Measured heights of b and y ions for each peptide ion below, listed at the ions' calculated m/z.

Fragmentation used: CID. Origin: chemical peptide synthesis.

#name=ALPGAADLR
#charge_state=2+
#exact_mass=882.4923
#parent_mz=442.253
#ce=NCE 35
# M/Z,Height,label
175.119,0.001,y1
185.128,0.024,b2
273.156,0.001,y5 2+
282.181,0.003,b3
288.203,0.017,y2
339.203,0.001,b4
350.193,1.000,y7 2+
403.230,0.005,y3
406.735,0.001,y8 2+
410.240,0.009,b5
474.267,0.007,y4
481.277,0.005,b6
545.304,0.002,y5
596.304,0.008,b7
602.326,0.007,y6
699.378,0.092,y7
709.388,0.001,b8

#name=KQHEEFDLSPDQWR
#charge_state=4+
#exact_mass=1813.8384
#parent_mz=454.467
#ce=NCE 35
# M/Z,Height,label
129.084,0.001,b2 2+
132.078,0.001,b3 3+
175.092,0.008,b4 3+
175.119,0.008,y1
181.103,0.002,y2 2+
218.106,0.001,b5 3+
245.132,0.014,y3 2+
257.161,0.002,b2
262.135,0.002,b4 2+
267.129,0.001,b6 3+
305.472,0.002,b7 3+
326.656,0.005,b5 2+
343.166,0.092,b8 3+
351.172,1.000,y5 2+
361.198,0.051,y2
372.177,0.155,b9 3+
394.688,0.023,y6 2+
400.190,0.004,b6 2+
404.528,0.002,b10 3+
442.870,0.060,b11 3+
457.704,0.011,b7 2+
485.556,0.041,b12 3+
489.257,0.081,y3
508.743,0.001,y8 2+
520.236,0.003,y12 3+
523.262,0.002,b4
547.583,0.013,b13 3+
557.762,0.756,b9 2+
582.278,0.003,y9 2+
604.284,0.034,y4
606.288,0.009,b10 2+
646.799,0.004,y10 2+
652.305,0.001,b5
663.802,0.047,b11 2+
701.337,0.153,y5
711.320,0.001,y11 2+
727.831,0.012,b12 2+
788.369,0.002,y6
799.373,0.001,b6
901.453,0.001,y7
914.400,0.001,b7
1016.480,0.001,y8
1027.484,0.001,b8
1114.516,0.001,b9

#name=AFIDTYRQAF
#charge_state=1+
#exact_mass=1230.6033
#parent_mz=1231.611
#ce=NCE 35
# M/Z,Height,label
365.182,0.001,y3
447.224,0.007,b4
521.283,0.028,y4
548.271,0.018,b5
684.346,0.039,y5
711.335,0.018,b6
785.394,1.000,y6
867.436,0.204,b7
900.421,0.044,y7
995.495,0.071,b8
1013.505,0.027,y8
1066.532,0.127,b9
1160.573,0.009,y9

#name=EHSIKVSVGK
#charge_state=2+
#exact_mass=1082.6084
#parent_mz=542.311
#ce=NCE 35
# M/Z,Height,label
204.134,0.146,y2
245.155,0.007,y5 2+
267.109,0.324,b2
298.164,0.007,b5 2+
303.203,0.052,y3
309.203,0.008,y6 2+
354.141,0.074,b3
390.235,0.207,y4
391.214,0.058,b7 2+
409.261,0.063,y8 2+
467.225,0.049,b4
469.259,0.194,b9 2+
477.790,0.536,y9 2+
489.303,0.274,y5
595.320,0.024,b5
617.398,0.350,y6
694.388,0.043,b6
730.482,0.263,y7
781.420,0.037,b7
817.514,1.000,y8
880.489,0.064,b8
937.510,0.120,b9
954.573,0.023,y9

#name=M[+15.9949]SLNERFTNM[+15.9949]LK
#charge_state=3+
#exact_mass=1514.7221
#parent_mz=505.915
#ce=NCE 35
# M/Z,Height,label
147.113,0.016,y1
204.120,0.001,y3 2+
235.075,0.118,b2
260.197,0.017,y2
261.141,0.010,y4 2+
311.665,0.049,y5 2+
348.159,0.113,b3
374.176,0.030,b6 2+
407.232,0.689,y3
447.711,0.066,b7 2+
462.202,0.024,b4
498.234,0.010,b8 2+
521.275,0.176,y4
527.771,0.404,y8 2+
555.256,0.013,b9 2+
584.793,1.000,y9 2+
591.244,0.032,b5
622.323,0.143,y5
628.774,0.055,b10 2+
641.335,0.896,y10 2+
684.851,0.688,y11 2+
685.316,0.440,b11 2+
747.345,0.006,b6
769.391,0.060,y6
894.414,0.010,b7
925.492,0.001,y7
995.461,0.001,b8
1109.504,0.001,b9
1168.578,0.001,y9
1256.540,0.001,b10

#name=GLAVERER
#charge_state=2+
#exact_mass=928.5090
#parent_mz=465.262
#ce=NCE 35
# M/Z,Height,label
171.113,0.217,b2
175.119,0.585,y1
242.150,0.259,b3
295.156,0.026,y4 2+
304.162,0.196,y2
341.218,0.040,b4
344.690,0.114,y5 2+
378.206,0.005,b7 2+
380.209,0.337,y6 2+
436.751,0.087,y7 2+
460.263,0.067,y3
470.261,0.009,b5
589.305,0.117,y4
626.362,0.136,b6
688.374,0.083,y5
755.405,1.000,b7
759.411,0.078,y6
872.495,0.001,y7

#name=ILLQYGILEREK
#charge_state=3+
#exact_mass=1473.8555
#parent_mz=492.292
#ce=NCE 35
# M/Z,Height,label
147.113,0.001,y1
216.632,0.002,y3 2+
227.175,0.092,b2
276.155,0.001,y2
281.153,0.001,y4 2+
337.695,0.003,y5 2+
340.259,0.007,b3
394.237,0.001,y6 2+
422.748,0.006,y7 2+
432.257,0.002,y3
468.318,0.004,b4
504.280,0.021,y8 2+
561.299,0.003,y4
568.309,0.044,y9 2+
600.361,0.001,b10 2+
624.851,1.000,y10 2+
631.381,0.002,b5
664.882,0.003,b11 2+
674.383,0.004,y5
681.393,0.163,y11 2+
688.403,0.002,b6
787.467,0.001,y6
801.487,0.002,b7
844.489,0.001,y7
914.571,0.001,b8
1007.552,0.001,y8
1043.614,0.001,b9